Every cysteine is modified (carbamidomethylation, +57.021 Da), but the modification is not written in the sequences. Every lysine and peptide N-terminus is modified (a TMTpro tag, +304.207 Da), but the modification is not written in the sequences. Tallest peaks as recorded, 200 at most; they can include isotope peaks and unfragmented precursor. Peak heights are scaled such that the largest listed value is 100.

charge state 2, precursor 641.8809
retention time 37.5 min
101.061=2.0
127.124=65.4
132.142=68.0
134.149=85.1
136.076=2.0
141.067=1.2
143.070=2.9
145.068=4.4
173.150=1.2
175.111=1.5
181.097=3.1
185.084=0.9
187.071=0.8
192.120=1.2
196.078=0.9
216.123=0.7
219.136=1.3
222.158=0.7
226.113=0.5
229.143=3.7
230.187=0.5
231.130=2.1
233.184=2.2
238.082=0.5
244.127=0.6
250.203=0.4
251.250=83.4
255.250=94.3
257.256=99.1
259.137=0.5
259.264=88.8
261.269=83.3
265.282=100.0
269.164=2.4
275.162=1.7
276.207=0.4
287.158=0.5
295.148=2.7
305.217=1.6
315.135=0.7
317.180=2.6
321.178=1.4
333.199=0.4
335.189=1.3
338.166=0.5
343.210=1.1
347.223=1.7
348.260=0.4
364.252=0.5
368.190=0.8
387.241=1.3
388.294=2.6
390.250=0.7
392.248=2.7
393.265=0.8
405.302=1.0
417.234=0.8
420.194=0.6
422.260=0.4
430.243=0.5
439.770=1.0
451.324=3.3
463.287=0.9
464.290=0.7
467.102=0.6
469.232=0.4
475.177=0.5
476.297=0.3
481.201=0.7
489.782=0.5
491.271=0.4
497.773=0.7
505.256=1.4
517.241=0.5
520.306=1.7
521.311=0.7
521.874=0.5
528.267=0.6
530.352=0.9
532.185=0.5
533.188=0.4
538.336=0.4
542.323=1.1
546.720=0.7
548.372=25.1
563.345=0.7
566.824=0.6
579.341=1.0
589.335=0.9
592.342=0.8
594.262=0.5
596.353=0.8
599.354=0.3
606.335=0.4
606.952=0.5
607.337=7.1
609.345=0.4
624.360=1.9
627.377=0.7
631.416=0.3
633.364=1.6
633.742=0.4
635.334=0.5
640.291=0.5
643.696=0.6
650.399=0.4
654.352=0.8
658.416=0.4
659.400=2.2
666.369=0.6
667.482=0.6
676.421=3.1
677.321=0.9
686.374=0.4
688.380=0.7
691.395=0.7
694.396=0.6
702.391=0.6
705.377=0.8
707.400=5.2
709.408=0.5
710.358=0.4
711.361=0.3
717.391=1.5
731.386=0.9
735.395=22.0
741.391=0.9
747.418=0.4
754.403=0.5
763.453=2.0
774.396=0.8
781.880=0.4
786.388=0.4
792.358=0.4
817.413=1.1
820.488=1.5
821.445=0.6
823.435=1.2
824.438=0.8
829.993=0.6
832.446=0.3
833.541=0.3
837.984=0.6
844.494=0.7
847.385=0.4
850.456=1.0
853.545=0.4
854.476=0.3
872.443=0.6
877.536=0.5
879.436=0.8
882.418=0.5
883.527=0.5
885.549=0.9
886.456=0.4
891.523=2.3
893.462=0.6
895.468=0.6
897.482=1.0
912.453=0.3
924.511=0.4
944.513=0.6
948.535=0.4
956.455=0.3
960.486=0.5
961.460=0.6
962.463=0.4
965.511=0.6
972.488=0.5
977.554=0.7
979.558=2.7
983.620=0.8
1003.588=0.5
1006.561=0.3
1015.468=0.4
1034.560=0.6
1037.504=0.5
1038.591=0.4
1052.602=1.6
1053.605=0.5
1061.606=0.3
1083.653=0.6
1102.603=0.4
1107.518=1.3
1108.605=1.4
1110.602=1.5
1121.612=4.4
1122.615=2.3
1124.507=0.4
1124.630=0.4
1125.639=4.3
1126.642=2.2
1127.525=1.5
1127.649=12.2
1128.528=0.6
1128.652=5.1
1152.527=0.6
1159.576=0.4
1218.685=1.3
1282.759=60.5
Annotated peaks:
| m/z | ion |
|---|---|
| 451.32 | y1 +K |
| 548.37 | y2 +P |
| 676.42 | y3 +Q |
| 763.45 | y4 +S |
| 820.49 | y5 +G |
| 891.52 | y6 +A |
| 392.25 | b1 +S |
| 463.29 | b2 +A |
| 520.31 | b3 +G |
| 607.34 | b4 +S |
| 735.40 | b5 +Q |
| 832.45 | b6 +P |
| 659.40 | y3-NH3 |
| 589.34 | b4-H2O |
| 717.39 | b5-H2O |
| 364.25 | a1 |
| 579.34 | a4 |
| 707.40 | a5 |
| 633.36 | parent-NH3++ |
| 1282.76 | parent |
| 305.22 | whole tag |
| 127.12 | reporter |
| 132.14 | reporter |
| 134.15 | reporter |
| 521.31 | b3 isotope |
Possible peptides:
1) SAGSQPK [0.90]
Modifications: only the fixed ones | Formula: C43[13C]14H97N11[15N]4O17 | Calculated mass: 1281.7538 Da | Mass error: -5.1 ppm | Matched intensity: 34% | Cleavages seen: 6 of 6 | Residues whose order the peaks leave open: none

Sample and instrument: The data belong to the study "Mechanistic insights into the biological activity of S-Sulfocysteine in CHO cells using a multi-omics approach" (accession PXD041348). Organism of origin: Cricetulus griseus. The study examines how S-sulfocysteine, a cysteine derivative used in feeds, is taken up and metabolized by antibody-producing CHO-K1 GS cells during a fed-batch process. Cells fed cysteine or S-sulfocysteine were sampled over culture days for metabolomics and TMT-based proteomics. These runs are high-pH fractions of one TMT-multiplexed day-10 proteome sample. Sample conditions: run type: fraction series; strain: CHO-K1 GS; material: cells; extract: tryptic peptides, high pH reversed-phase fraction; fraction: fraction 3. Cleaved with trypsin. The peptides were measured on timsTOF Pro.